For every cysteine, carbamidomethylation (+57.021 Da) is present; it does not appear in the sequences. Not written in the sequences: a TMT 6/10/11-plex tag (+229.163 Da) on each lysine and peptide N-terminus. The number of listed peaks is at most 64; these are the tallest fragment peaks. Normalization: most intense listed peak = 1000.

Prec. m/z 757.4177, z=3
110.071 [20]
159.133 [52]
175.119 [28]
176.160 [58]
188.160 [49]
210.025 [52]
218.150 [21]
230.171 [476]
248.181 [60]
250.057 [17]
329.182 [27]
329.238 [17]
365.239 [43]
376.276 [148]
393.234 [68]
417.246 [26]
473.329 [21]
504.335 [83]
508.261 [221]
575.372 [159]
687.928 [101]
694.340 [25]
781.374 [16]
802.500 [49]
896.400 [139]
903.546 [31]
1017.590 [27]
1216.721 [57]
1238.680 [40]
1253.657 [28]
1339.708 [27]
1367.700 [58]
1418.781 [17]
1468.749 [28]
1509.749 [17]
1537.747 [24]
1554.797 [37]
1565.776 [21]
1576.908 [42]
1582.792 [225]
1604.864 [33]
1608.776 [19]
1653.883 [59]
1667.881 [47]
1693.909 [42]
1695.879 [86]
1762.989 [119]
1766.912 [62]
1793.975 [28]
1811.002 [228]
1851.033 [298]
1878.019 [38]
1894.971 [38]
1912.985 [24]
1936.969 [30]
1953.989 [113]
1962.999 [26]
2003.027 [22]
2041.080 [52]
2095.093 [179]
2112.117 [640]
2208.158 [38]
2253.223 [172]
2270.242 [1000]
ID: YDWSDKNTNIAQK
Confidence in the match: 99%
Close rivals: n/a
PTMs: only the fixed ones; Monoisotopic mass: 2269.2311 Da; Precursor error: +0.1 ppm; Intensity explained: 57%; Bond coverage: 12 of 12; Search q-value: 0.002; Species: Homo sapiens
Ion assignments: 376.276 y(1), 504.335 y(2), 575.372 y(3), 802.500 y(5), 903.546 y(6), 1017.590 y(7), 687.928 y(8)^2+, 1576.908 y(10), 1762.989 y(11), 1878.019 y(12), 393.234 b(1), 508.261 b(2), 694.340 b(3), 781.374 b(4), 896.400 b(5), 1253.657 b(6), 1367.700 b(7), 1468.749 b(8), 1582.792 b(9), 1695.879 b(10), 1766.912 b(11), 1894.971 b(12), 1565.776 b(9)-17, 365.239 a(1), 1339.708 a(7), 1554.797 a(9), 1667.881 a(10), 2270.242 parent, 329.182 internal TNI, 230.171 intact tag

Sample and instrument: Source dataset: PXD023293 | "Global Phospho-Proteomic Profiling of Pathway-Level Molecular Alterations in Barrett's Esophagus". organism=Homo sapiens. Conditions of this sample: material: esophageal biopsy; multiplexed: Barrett's esophagus, paired adjacent normal and non-Barrett's control biopsies. The proteins had been digested by trypsin. Analysis was carried out on Q Exactive HF-X. Processing: isotope clusters collapsed and converted to charge 1; other peaks left as measured.